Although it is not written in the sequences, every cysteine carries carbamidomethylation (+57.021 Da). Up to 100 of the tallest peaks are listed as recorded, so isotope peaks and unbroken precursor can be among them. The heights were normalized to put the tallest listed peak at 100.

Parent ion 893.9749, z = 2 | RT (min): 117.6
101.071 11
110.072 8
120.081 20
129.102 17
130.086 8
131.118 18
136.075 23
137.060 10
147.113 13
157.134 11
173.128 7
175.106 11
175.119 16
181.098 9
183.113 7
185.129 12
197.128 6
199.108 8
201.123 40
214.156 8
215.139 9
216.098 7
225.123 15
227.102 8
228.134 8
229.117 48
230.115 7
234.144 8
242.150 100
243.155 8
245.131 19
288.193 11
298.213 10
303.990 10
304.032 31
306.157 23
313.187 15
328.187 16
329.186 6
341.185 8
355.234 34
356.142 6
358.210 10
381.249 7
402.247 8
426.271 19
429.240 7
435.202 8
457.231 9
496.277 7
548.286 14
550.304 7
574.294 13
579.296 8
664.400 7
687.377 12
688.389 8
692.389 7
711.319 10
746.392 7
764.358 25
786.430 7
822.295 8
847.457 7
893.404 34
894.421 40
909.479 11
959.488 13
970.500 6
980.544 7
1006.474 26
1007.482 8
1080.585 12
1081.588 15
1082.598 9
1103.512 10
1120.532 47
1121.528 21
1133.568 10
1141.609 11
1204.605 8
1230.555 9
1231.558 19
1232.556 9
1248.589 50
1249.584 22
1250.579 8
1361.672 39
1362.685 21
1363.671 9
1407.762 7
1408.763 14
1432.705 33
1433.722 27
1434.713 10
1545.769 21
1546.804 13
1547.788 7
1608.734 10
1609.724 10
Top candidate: LQLALQNIESELEMR, probability 99%
Mods: none | Formula: C76H131N21O26S | Calculated mass: 1785.9295 Da | Error: +3.2 ppm | Bonds covered: 10 of 14 | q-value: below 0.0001 | From protein: UvrABC system protein B (uvrB, A0AAI8MHV7) | Position in protein: 255-269 | Species: Helicobacter cinaedi | Neutral mass: 1785.935 Da | Order not fixed by the main ion series: L1-Q2, N7-E9, S10-E11
Assignments: 242.150 b2, 1248.589 y10, 1120.532 y9, 1361.672 y11, 355.234 b3, 1432.705 y12, 764.358 y6, 306.157 y2, 1249.584 y10 isotope, 1362.685 y11 isotope, 1121.528 y9 isotope, 426.271 b4, 1231.558 y10-NH3, 175.119 y1, 313.187 internal QLA, 225.123 b2-NH3, 548.286 y4, 101.071 immonium Q, 298.213 internal LAL, 1103.512 y9-NH3, 1232.556 y10-NH3 isotope, 214.156 a2, 435.202 y3, 243.155 b2 isotope, 1250.579 y10 2nd isotope

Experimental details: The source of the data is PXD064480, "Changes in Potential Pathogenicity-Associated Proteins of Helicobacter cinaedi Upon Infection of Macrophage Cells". Material from Helicobacter cinaedi CCUG 18818 = ATCC BAA-847 was analysed. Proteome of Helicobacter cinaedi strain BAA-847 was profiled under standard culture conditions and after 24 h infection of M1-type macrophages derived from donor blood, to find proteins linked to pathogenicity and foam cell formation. The sample: strain: ATCC BAA-847. The digestion used trypsin. Spectrometer: Q Exactive HF.